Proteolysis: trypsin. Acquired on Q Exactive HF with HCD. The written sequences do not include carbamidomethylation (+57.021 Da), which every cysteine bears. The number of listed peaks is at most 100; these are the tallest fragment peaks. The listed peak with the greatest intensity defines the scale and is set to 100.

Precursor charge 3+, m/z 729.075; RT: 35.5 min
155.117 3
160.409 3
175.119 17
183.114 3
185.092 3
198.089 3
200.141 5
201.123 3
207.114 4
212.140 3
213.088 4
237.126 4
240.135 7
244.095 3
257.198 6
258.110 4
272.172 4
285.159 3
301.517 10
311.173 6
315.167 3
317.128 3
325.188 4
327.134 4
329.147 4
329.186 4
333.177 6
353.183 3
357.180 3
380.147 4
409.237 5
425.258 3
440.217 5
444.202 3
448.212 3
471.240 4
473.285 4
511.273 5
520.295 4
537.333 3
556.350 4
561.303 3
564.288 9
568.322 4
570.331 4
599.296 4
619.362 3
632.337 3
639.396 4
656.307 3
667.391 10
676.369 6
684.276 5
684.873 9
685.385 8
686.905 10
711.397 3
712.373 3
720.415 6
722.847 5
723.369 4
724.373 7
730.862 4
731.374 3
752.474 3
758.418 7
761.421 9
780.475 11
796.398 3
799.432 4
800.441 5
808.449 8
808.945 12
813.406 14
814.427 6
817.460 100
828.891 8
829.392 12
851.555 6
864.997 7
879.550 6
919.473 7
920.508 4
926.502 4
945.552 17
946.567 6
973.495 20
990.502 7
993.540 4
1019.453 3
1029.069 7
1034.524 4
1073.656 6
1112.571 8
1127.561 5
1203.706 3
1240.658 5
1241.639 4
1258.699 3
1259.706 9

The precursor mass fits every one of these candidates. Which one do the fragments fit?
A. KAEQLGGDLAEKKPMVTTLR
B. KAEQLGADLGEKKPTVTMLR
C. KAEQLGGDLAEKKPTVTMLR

KAEQLGADLGEKKPTVTMLR, listed as B.

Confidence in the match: firm
Annotated peaks:
| m/z | ion |
|---|---|
| 175.119 | y1 |
| 520.295 | y4 |
| 619.362 | y5 |
| 720.415 | y6 |
| 817.460 | y7 |
| 409.237 | y7(2+) |
| 945.552 | y8 |
| 473.285 | y8(2+) |
| 1073.656 | y9 |
| 537.333 | y9(2+) |
| 1259.706 | y11 |
| 686.905 | y12(2+) |
| 808.449 | y15(2+) |
| 864.997 | y16(2+) |
| 993.540 | y18(2+) |
| 1029.069 | y19(2+) |
| 200.141 | b2 |
| 329.186 | b3 |
| 570.331 | b5 |
| 813.406 | b8 |
| 926.502 | b9 |
| 1112.571 | b11 |
| 1240.658 | b12 |
| 684.873 | b13(2+) |
| 800.441 | y7-NH3 |
| 799.432 | y15-H2O(2+) |
| 920.508 | y17-NH3(2+) |
| 183.114 | b2-NH3 |
| 311.173 | b3-H2O |
| 440.217 | b4-NH3 |
| 796.398 | b8-NH3 |
| 676.369 | b13-NH3(2+) |
| 201.123 | internal TV |
| 244.095 | internal GAD |
| 257.198 | internal KK |
| 258.110 | internal EQ |
| 315.167 | internal GEK |
| 329.147 | internal AEQ |
| 357.180 | internal LGAD |
| 808.945 | y15(2+)+i |